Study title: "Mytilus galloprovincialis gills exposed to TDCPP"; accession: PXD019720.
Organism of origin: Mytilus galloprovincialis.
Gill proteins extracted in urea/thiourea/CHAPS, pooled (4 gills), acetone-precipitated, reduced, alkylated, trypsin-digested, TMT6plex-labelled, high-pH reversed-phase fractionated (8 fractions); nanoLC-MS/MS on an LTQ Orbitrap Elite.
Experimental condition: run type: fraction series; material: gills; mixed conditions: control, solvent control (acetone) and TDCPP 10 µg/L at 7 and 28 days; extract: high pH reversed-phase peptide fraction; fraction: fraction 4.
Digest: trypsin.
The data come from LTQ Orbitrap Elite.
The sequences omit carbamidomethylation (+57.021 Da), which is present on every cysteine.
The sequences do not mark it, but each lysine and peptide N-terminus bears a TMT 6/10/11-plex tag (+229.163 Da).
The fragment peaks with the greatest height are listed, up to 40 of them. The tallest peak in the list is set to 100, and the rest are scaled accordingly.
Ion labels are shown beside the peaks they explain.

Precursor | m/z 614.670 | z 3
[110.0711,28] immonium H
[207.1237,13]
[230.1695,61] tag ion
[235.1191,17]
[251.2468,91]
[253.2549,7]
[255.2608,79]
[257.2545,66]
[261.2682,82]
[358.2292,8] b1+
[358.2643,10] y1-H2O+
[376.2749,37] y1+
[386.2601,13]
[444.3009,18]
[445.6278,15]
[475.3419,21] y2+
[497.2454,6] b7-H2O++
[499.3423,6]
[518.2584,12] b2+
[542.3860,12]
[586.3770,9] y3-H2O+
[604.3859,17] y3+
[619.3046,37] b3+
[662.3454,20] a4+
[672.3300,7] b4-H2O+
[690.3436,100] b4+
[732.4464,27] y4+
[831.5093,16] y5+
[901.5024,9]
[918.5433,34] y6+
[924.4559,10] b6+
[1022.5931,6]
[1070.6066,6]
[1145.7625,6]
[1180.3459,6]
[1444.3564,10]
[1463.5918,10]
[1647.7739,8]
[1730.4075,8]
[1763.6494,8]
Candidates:
#1 QCTAPHSVQEVK	high
Intensity explained: 48%
Organism: Mytilus galloprovincialis